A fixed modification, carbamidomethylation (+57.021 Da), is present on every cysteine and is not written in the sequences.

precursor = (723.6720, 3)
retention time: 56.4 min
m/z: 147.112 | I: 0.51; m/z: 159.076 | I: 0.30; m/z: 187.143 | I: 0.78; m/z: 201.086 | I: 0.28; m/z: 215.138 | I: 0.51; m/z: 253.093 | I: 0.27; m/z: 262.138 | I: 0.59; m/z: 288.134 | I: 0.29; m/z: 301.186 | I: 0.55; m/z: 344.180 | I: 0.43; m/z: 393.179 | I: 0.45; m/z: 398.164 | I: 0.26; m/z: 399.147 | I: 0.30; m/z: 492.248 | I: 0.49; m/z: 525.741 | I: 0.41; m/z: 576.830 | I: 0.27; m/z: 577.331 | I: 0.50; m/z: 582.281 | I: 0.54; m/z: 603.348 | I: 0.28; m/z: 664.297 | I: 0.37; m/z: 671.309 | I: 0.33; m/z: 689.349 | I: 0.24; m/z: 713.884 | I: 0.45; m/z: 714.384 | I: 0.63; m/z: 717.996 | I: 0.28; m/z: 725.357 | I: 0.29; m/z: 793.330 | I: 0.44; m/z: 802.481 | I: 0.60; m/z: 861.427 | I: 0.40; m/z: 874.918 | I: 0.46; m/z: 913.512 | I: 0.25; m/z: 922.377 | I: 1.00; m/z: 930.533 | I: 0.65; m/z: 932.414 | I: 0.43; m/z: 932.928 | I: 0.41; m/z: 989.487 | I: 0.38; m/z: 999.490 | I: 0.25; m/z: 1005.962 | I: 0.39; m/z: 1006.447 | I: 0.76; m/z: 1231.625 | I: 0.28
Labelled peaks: 147.112 [y1 +K]; 262.138 [y2 +D]; 393.179 [y3 +M]; 492.248 [y4 +V]; 664.297 [y6 +GD]; 793.330 [y7 +E]; 922.377 [y8 +E]; 525.741 [y9++ +K]; 582.281 [y10++ +L]; 874.918 [y16++]; 1005.962 [y18++ +FD]; 159.076 [b2 +GT]; 1006.447 [b10]; 288.134 [b3-H2O]; 717.996 [p-NH3+++]
Candidates, best first: {"GTFDGDKLGDLKEEGDVMDK": "almost certain"}
Elemental formula: C91H145N23O36S; Precursor mass error: -0.1 ppm; Bond coverage: 11 of 19; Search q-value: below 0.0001; Protein: Pumilio homolog 1 (PUM1, Q14671); Location: 259-278; Organism: Homo sapiens; Precursor neutral mass: 2167.994 Da; Stretches of unproven order: G1-T2, F3-D4, G5-D10, G15-D16

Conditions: The specimen is from Homo sapiens. Recorded for this sample: strain: RPTEC/TERT1; material: renal proximal tubular epithelial cells; genotype: APEX2 only; extract: streptavidin enrichment of biotinylated proteins. The digestion used trypsin. Mass spectrometer used: Q Exactive.